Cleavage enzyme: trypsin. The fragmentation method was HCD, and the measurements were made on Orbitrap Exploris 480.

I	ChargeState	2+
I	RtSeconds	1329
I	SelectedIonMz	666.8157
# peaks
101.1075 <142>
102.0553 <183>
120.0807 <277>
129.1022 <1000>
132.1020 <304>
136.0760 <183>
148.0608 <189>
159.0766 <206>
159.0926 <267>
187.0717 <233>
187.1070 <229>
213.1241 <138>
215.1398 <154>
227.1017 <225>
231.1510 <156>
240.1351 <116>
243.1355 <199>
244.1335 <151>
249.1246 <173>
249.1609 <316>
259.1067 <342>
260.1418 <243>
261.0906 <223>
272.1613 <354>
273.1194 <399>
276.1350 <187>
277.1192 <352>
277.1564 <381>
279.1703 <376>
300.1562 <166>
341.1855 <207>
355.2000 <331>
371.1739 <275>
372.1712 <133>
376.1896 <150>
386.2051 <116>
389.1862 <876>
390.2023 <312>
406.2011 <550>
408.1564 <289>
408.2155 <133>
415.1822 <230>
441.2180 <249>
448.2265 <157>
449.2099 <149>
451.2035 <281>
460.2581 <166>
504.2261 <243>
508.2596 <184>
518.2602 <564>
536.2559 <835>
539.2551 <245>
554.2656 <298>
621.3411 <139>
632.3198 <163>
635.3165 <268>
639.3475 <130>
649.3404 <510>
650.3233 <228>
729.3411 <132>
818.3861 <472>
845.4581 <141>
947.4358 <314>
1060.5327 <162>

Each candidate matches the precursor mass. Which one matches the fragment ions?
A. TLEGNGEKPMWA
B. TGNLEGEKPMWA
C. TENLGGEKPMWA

TGNLEGEKPMWA, option B. The counts of b and y ions that match are 5 for A, 9 for B and 4 for C.

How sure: near certain
Peak assignments: Imm-K (101.1075) | Imm-E (102.0553) | b2 (159.0766) | Imm-W (159.0926) | b3 (273.1194) | y2 (276.1350) | b4 (386.2051) | b8-H2O++ (406.2011) | y4 (504.2261) | b6-H2O (554.2656) | y5 (632.3198) | y7 (818.3861) | y8 (947.4358) | y9 (1060.5327)